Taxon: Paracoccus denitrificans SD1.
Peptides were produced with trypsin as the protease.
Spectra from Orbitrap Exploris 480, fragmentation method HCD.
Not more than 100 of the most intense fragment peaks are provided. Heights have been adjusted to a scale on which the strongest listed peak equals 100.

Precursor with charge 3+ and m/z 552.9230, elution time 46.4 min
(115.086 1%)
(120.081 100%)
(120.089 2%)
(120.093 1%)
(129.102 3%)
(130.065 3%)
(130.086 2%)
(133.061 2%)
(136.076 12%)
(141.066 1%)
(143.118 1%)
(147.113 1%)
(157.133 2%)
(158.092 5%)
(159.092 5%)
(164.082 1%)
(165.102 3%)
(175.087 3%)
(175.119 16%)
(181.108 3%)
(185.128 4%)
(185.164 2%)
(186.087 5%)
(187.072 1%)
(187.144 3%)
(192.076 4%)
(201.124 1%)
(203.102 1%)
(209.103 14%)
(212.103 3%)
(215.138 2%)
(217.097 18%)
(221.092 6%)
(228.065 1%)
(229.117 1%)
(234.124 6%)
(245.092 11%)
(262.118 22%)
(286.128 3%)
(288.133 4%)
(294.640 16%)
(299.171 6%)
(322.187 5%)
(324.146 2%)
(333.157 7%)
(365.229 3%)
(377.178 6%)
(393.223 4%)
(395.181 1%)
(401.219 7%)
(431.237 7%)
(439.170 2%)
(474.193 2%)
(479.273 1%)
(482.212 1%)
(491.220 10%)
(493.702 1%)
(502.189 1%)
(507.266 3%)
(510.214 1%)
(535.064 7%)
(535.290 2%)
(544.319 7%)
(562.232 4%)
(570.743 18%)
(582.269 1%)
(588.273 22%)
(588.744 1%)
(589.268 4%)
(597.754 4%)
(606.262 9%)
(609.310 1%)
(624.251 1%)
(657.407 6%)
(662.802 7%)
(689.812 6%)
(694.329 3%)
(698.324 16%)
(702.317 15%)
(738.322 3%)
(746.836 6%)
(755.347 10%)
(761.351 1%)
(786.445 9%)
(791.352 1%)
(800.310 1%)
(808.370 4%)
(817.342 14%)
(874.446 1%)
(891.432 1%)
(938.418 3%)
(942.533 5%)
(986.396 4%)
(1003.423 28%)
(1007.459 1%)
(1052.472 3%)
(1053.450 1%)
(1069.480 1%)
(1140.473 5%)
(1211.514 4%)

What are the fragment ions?
F immonium	120.081
y8	1003.423
b2	262.118
y5	588.273
y9 2+	570.743
y1	175.119
y5 2+	294.640
y12 2+	698.324
y6	702.317
y7	817.342
internal AH	209.103
b2-NH3	245.092
y13 2+	755.347
y4	491.220
y10 2+	606.262
b3	333.157
y11 2+	662.802
a2	234.124
y3	377.178
y13-NH3 2+	746.836
internal NAL	299.171
y12-NH3 2+	689.812
y9	1140.473
W immonium	159.092
y1-NH3	158.092
internal NA	186.087
internal LAH	322.187
internal ALAH	393.223
y10	1211.514
y10-NH3 2+	597.754
internal AL	185.128
y8-NH3	986.396
y9-NH3 2+	562.232
internal AH-CO	181.108
y5-NH3 2+	286.128
b8-NH3	938.418
internal NP	212.103
y4-NH3	474.193
internal HW	324.146
internal AL-CO	157.133
internal HWD	439.170
y8-NH3 2+	493.702
b9	1069.480
internal AHW	395.181
y7-NH3	800.310

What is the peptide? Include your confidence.
FNALAHWDNPNSDR, probability 99%
Probably mixed in: YGVELIGAQR (2+), giving b2 221.092, y4 431.237, y5 544.319, y6 657.407, y7 786.445, y9 942.533